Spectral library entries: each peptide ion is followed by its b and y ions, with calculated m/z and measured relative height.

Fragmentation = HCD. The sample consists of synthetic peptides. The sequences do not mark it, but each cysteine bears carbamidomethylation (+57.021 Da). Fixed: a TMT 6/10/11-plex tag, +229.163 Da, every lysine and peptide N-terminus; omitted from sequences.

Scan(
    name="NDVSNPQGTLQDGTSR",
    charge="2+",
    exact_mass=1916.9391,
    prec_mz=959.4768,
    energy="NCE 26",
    ms2=[(1743.835, 1, "b15"), (1574.740, 3, "y15"), (1498.734, 35, "b12"), (1459.714, 17, "y14"), (1383.707, 4, "b11"), (1360.645, 14, "y13"), (1273.613, 7, "y12"), (1255.648, 4, "b10"), (1159.570, 31, "y11"), (1142.564, 7, "b9"), (1062.517, 2, "y10"), (1041.516, 3, "b8"), (984.495, 10, "b7"), (934.459, 10, "y9"), (877.437, 3, "y8"), (856.436, 2, "b6"), (776.390, 4, "y7"), (759.383, 45, "b5"), (663.306, 4, "y6"), (645.341, 13, "b4"), (558.308, 21, "b3"), (535.247, 6, "y5"), (459.240, 47, "b2"), (420.220, 100, "y4"), (363.199, 1, "y3"), (344.213, 9, "b1"), (262.151, 2, "y2"), (175.119, 6, "y1")]
)

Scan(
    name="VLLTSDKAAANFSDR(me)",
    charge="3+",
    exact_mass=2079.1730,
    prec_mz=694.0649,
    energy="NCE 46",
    ms2=[(1751.949, 1, "y14"), (865.416, 3, "y8"), (858.513, 7, "b6"), (794.379, 5, "y7"), (771.966, 2, "b11++"), (763.394, 1, "y12++"), (723.342, 3, "y6"), (679.426, 3, "b9++"), (656.454, 4, "b4"), (652.305, 3, "y5"), (643.908, 3, "b8++"), (611.841, 3, "y9++"), (608.389, 4, "b7++"), (555.407, 13, "b3"), (538.262, 4, "y4"), (442.323, 40, "b2"), (391.194, 4, "y3"), (329.239, 75, "b1"), (304.162, 4, "y2"), (189.135, 100, "y1")]
)

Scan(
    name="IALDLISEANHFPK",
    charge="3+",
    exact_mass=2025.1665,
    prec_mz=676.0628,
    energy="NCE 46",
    ms2=[(1269.725, 2, "b10"), (1155.682, 2, "b9"), (1084.645, 4, "b8"), (955.603, 5, "b7"), (868.570, 12, "b6"), (755.486, 47, "b5"), (642.402, 100, "b4"), (620.397, 12, "y3"), (527.375, 12, "b3"), (473.328, 95, "y2"), (414.291, 20, "b2"), (376.276, 33, "y1"), (343.254, 18, "b1"), (237.168, 1, "y2++")]
)

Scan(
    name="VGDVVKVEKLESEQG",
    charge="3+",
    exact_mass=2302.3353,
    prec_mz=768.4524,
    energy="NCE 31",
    ms2=[(1247.668, 8, "y9"), (1148.600, 8, "y8"), (1050.630, 9, "b13++"), (1019.557, 12, "y7"), (988.059, 36, "y14++"), (986.108, 5, "b12++"), (959.549, 5, "y13++"), (942.592, 6, "b11++"), (902.035, 67, "y12++"), (878.071, 6, "b10++"), (852.501, 11, "y11++"), (821.529, 9, "b9++"), (802.967, 16, "y10++"), (699.424, 12, "b5"), (662.299, 3, "y6"), (642.900, 34, "b8++"), (600.355, 11, "b4"), (578.379, 22, "b7++"), (528.845, 36, "b6++"), (501.287, 100, "b3"), (420.173, 3, "y4"), (386.260, 6, "b2"), (329.239, 33, "b1"), (204.098, 9, "y2")]
)

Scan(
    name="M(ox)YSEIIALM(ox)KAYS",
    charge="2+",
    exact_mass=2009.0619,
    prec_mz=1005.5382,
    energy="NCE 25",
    ms2=[(1633.871, 11, "y12"), (1383.776, 6, "y10"), (1313.668, 4, "b9"), (1254.733, 13, "y9"), (1166.633, 14, "b8"), (1141.649, 20, "y8"), (1053.549, 16, "b7"), (1028.565, 33, "y7"), (982.512, 33, "b6"), (957.528, 15, "y6"), (953.017, 100, "b12++"), (871.485, 70, "b11++"), (869.428, 25, "b5"), (844.444, 14, "y5"), (835.967, 22, "b10++"), (697.408, 9, "y4"), (627.301, 7, "b3"), (540.269, 12, "b2"), (377.206, 18, "b1")]
)

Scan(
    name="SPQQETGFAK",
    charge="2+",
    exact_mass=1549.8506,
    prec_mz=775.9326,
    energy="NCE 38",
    ms2=[(1234.663, 44, "y9"), (1175.589, 8, "b9"), (1137.610, 5, "y8"), (1104.552, 13, "b8"), (1009.552, 23, "y7"), (957.484, 12, "b7"), (900.462, 12, "b6"), (881.493, 32, "y6"), (799.415, 28, "b5"), (752.450, 50, "y5"), (670.372, 19, "b4"), (651.403, 47, "y4"), (617.835, 16, "y9++"), (594.381, 14, "y3"), (542.314, 20, "b3"), (447.313, 41, "y2"), (376.276, 62, "y1"), (317.202, 100, "b1")]
)

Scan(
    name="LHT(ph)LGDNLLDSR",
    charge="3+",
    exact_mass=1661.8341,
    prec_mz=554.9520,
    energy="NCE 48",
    ms2=[(889.437, 4, "y8"), (832.416, 2, "y7"), (717.389, 7, "y6"), (701.352, 1, "b10++"), (603.346, 4, "y5"), (490.262, 8, "y4"), (480.313, 21, "b2"), (377.178, 9, "y3"), (343.254, 66, "b1"), (331.167, 3, "b3++"), (262.151, 100, "y2"), (240.660, 15, "b2++"), (175.119, 18, "y1")]
)

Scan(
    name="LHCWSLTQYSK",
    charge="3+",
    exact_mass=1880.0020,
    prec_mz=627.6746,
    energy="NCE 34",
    ms2=[(1127.587, 4, "b7"), (1055.593, 5, "y7"), (1026.539, 8, "b6"), (968.561, 4, "y6"), (913.455, 14, "b5"), (855.477, 37, "y5"), (826.423, 11, "b4"), (754.430, 39, "y4"), (640.344, 32, "b3"), (626.371, 97, "y3"), (513.773, 10, "b6++"), (480.313, 40, "b2"), (463.308, 100, "y2"), (457.231, 62, "b5++"), (413.715, 34, "b4++"), (376.276, 41, "y1"), (343.254, 12, "b1"), (320.676, 26, "b3++"), (313.689, 3, "y3++"), (240.660, 2, "b2++"), (232.158, 3, "y2++")]
)

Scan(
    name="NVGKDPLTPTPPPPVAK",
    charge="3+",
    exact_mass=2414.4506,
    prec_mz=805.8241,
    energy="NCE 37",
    ms2=[(1481.873, 3, "b10"), (1283.772, 3, "b8"), (1182.725, 3, "b7"), (1132.693, 4, "y9"), (1035.640, 1, "y8"), (972.588, 23, "b5"), (934.592, 29, "y7"), (857.561, 4, "b4"), (837.540, 34, "y6"), (789.966, 2, "b11++"), (740.487, 59, "y5"), (690.916, 3, "b9++"), (643.434, 30, "y4"), (642.390, 29, "b8++"), (591.866, 25, "b7++"), (546.381, 5, "y3"), (535.324, 5, "b6++"), (500.303, 2, "b3"), (486.798, 100, "b5++"), (467.800, 43, "y7++"), (447.313, 16, "y2"), (443.282, 4, "b2"), (429.284, 2, "b4++"), (419.273, 37, "y6++"), (376.276, 12, "y1"), (370.747, 53, "y5++"), (344.213, 7, "b1"), (322.221, 12, "y4++")]
)